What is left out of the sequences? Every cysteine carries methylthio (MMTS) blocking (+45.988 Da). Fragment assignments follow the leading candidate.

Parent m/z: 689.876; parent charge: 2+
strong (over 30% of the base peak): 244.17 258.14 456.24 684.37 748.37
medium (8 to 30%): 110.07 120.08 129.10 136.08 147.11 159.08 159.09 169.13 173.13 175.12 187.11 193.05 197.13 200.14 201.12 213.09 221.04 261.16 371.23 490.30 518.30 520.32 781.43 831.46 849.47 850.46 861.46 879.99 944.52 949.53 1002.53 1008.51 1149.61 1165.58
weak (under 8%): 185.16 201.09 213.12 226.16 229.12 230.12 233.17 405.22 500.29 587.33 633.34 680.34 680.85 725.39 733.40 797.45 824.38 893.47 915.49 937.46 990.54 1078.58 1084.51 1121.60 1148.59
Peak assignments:
mz,ion
120.08,imm F
129.10,y1-H2O
147.11,y1
159.08,b2
230.12,int GTA
258.14,b3
371.23,b4
490.30,a5
500.29,b5-H2O
518.30,b5
684.37,y7-CH4SO
748.37,y7
797.45,y8-CH4SO
861.46,y8
944.52,y9-CH4SO
1008.51,y9
1121.60,y10
Rank 1: TGVIFIPGTAQM(+15.99)K, probability 99%
Calculated mass: 1377.7326 Da
Backbone bonds with an ion: 6 of 12
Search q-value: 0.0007

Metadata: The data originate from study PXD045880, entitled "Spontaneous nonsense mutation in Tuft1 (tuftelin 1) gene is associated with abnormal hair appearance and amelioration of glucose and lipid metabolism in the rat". The sample was sourced from Rattus norvegicus. Sample conditions: strain: BXH6 recombinant inbred; material: liver; genotype: Tuft1 nonsense mutant. Proteolytic enzyme: trypsin. Fragment spectra were generated by HCD and measured on Orbitrap Exploris 480.